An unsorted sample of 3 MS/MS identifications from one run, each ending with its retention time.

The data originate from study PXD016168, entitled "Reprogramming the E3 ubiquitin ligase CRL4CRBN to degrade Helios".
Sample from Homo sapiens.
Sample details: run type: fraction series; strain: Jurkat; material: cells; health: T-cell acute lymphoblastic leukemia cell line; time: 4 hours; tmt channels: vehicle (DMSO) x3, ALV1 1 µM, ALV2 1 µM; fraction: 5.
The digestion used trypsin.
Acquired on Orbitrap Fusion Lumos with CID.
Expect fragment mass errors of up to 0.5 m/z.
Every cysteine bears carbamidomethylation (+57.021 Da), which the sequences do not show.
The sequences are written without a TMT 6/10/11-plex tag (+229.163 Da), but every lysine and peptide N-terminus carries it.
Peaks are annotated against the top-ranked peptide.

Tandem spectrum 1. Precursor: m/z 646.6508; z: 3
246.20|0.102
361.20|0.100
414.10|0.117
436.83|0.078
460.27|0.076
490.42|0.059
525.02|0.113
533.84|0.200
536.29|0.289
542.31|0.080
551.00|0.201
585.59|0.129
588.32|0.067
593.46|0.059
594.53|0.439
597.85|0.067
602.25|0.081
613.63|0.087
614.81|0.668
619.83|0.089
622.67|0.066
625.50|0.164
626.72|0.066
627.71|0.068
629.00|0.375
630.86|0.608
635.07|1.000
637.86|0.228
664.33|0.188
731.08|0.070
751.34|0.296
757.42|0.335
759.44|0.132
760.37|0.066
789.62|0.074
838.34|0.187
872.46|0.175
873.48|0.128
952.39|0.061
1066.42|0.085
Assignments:
m/z 246.20: y2
m/z 361.20: y3
m/z 460.27: y4
m/z 664.33: y6
m/z 751.34: y7
m/z 838.34: y8
m/z 952.39: y9
m/z 1066.42: y10
m/z 533.84: y10++
m/z 588.32: b3
m/z 759.44: b5
m/z 872.46: b6
m/z 436.83: b6++
m/z 551.00: b8++
m/z 594.53: b9++
m/z 637.86: b10++
m/z 585.59: b9-H2O++
m/z 629.00: b10-H2O++
m/z 731.08: b12-H2O++
m/z 760.37: b5 13C
ID: INMNGINNSSGM[+15.9949]VDAR (0.99)
RT (min): 51.6

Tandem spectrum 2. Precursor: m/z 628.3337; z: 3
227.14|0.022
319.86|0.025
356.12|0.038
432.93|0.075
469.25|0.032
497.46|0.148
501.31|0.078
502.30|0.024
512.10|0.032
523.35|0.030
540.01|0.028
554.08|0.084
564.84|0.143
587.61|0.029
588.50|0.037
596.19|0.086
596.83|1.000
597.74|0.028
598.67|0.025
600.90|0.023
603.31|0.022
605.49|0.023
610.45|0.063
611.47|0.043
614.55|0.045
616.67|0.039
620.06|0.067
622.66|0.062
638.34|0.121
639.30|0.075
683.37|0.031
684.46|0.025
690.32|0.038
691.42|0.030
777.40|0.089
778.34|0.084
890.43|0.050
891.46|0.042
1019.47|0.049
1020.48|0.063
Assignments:
m/z 603.31: y5
m/z 690.32: y6
m/z 777.40: y7
m/z 890.43: y8
m/z 1019.47: y9
m/z 501.31: b3
m/z 638.34: b4
m/z 319.86: b4++
m/z 497.46: b7++
m/z 554.08: b8++
m/z 596.83: b9++
m/z 502.30: b3 13C
ID: SIAHPEEISSNSQVR (0.99)
RT (min): 23.0

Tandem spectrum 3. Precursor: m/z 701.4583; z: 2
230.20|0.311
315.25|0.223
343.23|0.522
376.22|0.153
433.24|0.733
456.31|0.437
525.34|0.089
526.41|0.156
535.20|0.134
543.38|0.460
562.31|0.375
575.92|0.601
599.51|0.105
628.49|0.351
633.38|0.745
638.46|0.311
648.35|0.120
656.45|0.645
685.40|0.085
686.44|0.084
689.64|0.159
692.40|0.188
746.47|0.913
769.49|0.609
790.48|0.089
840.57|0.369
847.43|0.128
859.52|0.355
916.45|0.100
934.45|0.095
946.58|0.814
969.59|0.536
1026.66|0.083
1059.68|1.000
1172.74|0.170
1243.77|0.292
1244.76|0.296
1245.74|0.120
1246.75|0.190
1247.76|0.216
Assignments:
m/z 376.22: y1
m/z 433.24: y2
m/z 562.31: y3
m/z 633.38: y4
m/z 746.47: y5
m/z 859.52: y6
m/z 946.58: y7
m/z 1059.68: y8
m/z 343.23: b1
m/z 456.31: b2
m/z 543.38: b3
m/z 656.45: b4
m/z 769.49: b5
m/z 840.57: b6
m/z 969.59: b7
m/z 1026.66: b8
m/z 525.34: b3-H2O
m/z 638.46: b4-H2O
m/z 315.25: a1
m/z 692.40: p-H2O++
ID: IISIIAEGK (0.99)
RT (min): 158.3